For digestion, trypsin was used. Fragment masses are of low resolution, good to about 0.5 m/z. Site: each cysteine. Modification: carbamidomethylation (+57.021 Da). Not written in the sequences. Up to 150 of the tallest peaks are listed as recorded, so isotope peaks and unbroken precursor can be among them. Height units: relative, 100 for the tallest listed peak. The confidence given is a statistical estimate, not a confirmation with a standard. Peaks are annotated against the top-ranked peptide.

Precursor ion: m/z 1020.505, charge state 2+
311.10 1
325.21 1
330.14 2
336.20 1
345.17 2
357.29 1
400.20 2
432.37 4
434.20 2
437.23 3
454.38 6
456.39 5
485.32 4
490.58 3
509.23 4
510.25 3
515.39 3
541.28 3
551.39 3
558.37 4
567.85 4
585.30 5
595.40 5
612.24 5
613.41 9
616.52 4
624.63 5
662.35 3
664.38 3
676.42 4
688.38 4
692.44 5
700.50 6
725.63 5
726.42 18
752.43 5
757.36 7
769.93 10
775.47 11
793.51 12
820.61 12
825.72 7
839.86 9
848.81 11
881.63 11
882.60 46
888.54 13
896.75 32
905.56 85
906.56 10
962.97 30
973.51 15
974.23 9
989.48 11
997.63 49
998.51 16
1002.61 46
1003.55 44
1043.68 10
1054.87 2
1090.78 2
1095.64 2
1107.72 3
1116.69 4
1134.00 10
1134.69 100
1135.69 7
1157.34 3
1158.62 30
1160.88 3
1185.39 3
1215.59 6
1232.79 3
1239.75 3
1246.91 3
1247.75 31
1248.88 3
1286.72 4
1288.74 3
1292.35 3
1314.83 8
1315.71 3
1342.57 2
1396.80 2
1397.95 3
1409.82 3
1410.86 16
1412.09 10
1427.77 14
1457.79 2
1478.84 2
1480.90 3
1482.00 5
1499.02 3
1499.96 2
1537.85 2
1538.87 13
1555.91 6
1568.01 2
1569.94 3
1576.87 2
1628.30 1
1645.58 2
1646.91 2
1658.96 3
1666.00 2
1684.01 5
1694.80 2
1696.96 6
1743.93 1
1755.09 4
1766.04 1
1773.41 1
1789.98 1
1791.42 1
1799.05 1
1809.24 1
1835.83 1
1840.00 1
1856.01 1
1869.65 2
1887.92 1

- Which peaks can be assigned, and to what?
  y3+ at 357.29, y4+ at 485.32, b6-H2O+ at 541.28, y10++ at 567.85, y5-H2O+ at 595.40, y5+ at 613.41, y6+ at 726.42, b8-H2O+ at 775.47, b8+ at 793.51, y15++ at 820.61, y8+ at 882.60, b9-H2O+ at 888.54, y17-H2O++ at 896.75, y17++ at 905.56, y18++ at 962.97, y9+ at 997.63, y9+ isotope at 998.51, b10+ at 1043.68, y10-H2O+ at 1116.69, y10+ at 1134.69, y10+ isotope at 1135.69, b11+ at 1158.62, b12+ at 1215.59, y11+ at 1247.75, y11+ isotope at 1248.88, a13+ at 1286.72, b13+ at 1314.83, b13+ isotope at 1315.71, b14-H2O+ at 1409.82, y12+ at 1410.86, b14+ at 1427.77, y13+ at 1482.00, b15-H2O+ at 1537.85, y14+ at 1538.87, b15+ at 1555.91, b16-H2O+ at 1666.00, b16+ at 1684.01, y16+ at 1696.96, b18+ at 1856.01

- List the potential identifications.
  - DDIGTGAYIHDGVIQQATR[+10.0083] (0.99)

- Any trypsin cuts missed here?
  No missed cleavages.

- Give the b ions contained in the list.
  b8, b10, b11, b12, b13, b14, b15, b16 and b18.